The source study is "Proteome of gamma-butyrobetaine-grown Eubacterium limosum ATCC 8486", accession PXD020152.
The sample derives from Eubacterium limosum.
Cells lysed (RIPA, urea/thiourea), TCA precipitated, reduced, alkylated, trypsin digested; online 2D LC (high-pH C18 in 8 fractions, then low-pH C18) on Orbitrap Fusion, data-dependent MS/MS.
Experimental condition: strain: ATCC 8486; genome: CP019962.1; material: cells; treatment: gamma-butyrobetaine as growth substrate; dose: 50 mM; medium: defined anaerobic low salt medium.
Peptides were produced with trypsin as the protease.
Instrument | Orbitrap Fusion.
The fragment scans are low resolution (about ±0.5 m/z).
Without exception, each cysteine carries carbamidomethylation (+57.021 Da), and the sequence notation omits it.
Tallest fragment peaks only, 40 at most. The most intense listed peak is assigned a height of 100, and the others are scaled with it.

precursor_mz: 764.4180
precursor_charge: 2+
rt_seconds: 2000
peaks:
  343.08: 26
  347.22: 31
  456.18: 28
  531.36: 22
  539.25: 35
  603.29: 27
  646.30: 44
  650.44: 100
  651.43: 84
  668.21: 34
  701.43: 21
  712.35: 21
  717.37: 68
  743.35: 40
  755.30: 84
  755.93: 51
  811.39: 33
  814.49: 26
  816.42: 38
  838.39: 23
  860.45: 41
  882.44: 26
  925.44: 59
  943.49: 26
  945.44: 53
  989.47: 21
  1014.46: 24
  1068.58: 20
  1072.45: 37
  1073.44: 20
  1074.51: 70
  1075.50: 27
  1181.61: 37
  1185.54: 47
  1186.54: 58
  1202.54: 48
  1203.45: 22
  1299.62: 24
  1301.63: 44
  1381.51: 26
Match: ILVQEEVADALAEK, 0.99
Mods: none | Elemental formula: C67H114N16O24 | Monoisotopic mass: 1526.8192 Da | Precursor mass error: +1.5 ppm | Cleavages seen: 10 of 13 | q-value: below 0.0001
Peak labels: 347.22 -> y(3); 531.36 -> y(5); 646.30 -> y(6); 712.35 -> b(6); 717.37 -> y(7); 755.30 -> parent-H2O²⁺; 811.39 -> b(7); 816.42 -> y(8); 882.44 -> b(8); 945.44 -> y(9); 1068.58 -> b(10); 1074.51 -> y(10); 1075.50 -> y(10)+i; 1181.61 -> b(11); 1202.54 -> y(11); 1203.45 -> y(11)+i; 1301.63 -> y(12)